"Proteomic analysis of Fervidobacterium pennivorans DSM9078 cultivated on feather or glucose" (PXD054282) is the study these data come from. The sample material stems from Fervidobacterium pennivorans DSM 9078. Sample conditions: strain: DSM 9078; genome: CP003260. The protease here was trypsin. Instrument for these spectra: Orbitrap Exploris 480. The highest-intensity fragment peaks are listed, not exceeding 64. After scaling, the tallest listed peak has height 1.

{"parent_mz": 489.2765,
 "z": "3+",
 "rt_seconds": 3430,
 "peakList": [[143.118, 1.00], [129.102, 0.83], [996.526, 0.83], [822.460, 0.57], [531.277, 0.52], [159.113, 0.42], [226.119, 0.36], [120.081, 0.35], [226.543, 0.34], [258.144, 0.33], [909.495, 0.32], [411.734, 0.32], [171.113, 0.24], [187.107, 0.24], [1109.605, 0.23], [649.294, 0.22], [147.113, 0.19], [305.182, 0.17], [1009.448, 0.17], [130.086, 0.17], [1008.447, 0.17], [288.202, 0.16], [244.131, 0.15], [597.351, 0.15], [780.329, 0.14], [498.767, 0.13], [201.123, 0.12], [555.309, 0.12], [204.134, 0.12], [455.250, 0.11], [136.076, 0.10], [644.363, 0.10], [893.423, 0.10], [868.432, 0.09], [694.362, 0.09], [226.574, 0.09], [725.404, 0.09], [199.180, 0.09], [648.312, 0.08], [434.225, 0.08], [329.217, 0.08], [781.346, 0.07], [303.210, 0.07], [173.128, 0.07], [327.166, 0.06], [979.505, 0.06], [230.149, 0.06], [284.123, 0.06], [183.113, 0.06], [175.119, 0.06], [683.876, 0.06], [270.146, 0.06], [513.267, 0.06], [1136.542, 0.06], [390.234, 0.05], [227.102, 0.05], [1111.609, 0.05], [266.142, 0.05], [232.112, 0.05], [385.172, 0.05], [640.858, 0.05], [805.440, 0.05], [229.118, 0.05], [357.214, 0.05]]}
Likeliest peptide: VSGIISSPQFFRK
Confidence: almost certain, 99%
Other candidates: nothing close
Mods: none
Explained intensity: 68%
Bond coverage: 11 of 12
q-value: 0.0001
Order taken from the database: none
Ion assignments: imm F 120.081; y1-H2O 129.102; y1-NH3 130.086; internal-GI-CO 143.118; y1 147.113; a2 159.113; internal-GI 171.113; internal-IS-CO 173.128; internal-IS-H2O 183.113; b2 187.107; internal-IS 201.123; b3-H2O 226.119; b3 244.131; internal-SGI 258.144; y2 303.210; a4 329.217; b4 357.214; y6^2 411.734; y7^2 455.250; y8^2 498.767; y9^2 555.309; y4 597.351; b7 644.363; y12^2 683.876; y5 725.404; y6-NH3 805.440; y6 822.460; y7 909.495; y8-NH3 979.505; y8 996.526; y9 1109.605